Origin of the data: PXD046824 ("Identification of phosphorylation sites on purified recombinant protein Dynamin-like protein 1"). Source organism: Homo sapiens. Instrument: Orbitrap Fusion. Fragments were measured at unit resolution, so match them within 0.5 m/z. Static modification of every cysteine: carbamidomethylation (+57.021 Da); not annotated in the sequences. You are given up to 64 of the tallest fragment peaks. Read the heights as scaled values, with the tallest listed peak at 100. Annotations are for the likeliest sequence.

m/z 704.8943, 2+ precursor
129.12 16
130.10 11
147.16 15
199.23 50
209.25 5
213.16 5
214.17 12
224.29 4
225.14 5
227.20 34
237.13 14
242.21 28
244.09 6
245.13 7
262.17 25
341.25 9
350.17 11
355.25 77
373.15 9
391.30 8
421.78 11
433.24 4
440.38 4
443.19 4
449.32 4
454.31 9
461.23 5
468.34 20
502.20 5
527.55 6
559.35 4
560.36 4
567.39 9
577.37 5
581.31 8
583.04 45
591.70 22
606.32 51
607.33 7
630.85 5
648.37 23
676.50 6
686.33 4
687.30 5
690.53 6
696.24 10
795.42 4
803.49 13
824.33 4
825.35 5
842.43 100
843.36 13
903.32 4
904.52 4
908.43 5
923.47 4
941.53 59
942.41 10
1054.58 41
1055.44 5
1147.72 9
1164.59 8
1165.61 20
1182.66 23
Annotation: y1 (147.16); y2 (262.17); b2 (242.21); b3 (341.25); b10 (1147.72); y1-18 (129.12); y2-18 (244.09); y2-17 (245.13); y11-98 (1182.66); b2-18 (224.29); b2-17 (225.14); b8-98^2 (433.24); b11-98 (1164.59); b11-98^2 (583.04); a2 (214.17); parent-18^2 (696.24)
Putative peptide: KLVELT(ph)KAAIDK
Probability correct: 0.99
Lower-ranked matches: none in contention
Elemental formula: C60H110N15O21P; Theoretical neutral mass: 1407.7738 Da; Share of listed intensity explained: 23%; Bonds covered: 4 of 11; Precursor neutral mass: 1407.774 Da